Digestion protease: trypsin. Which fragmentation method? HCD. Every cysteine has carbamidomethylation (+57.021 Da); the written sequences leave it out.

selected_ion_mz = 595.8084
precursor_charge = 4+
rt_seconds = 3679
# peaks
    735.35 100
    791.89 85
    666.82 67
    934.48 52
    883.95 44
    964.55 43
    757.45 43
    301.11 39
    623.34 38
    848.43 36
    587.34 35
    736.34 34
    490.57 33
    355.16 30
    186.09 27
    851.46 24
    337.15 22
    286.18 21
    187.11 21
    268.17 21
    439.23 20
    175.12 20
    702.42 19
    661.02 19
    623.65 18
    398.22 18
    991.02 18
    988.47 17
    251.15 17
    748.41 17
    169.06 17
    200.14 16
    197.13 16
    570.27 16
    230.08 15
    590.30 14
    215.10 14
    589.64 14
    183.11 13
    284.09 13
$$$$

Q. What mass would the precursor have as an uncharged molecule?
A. Taking the proton mass 1.00728 off the m/z and then multiplying by 4 gives 2379.204 Da.

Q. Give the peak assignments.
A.
169.06	b2-NH3
175.12	y1
186.09	b2
187.11	DV-CO internal
215.10	DV internal
230.08	ND internal
251.15	IH internal
268.17	LTA-H2O internal
284.09	b3-NH3
286.18	LTA internal
301.11	b3
490.57	y13^3
589.64	y16^3
661.02	y18^3
666.82	y12^2
735.35	y13^2
791.89	y14^2
848.43	y15^2
883.95	y16^2
934.48	y17^2
988.47	y9
991.02	y18^2

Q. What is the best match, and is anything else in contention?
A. ANDVLTAIIHGMRPEESSANVR 99%

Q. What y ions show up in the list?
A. y1, y9, y12, y13, y14, y15, y16, y17 and y18.

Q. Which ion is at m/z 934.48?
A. What appears at m/z 934.48 is y17^2, namely the last 17 residues (TAIIHGMRPEESSANVR), charge 2+.

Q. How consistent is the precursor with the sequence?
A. Taking 595.8064 as the calculated m/z, the error equals +3.4 ppm.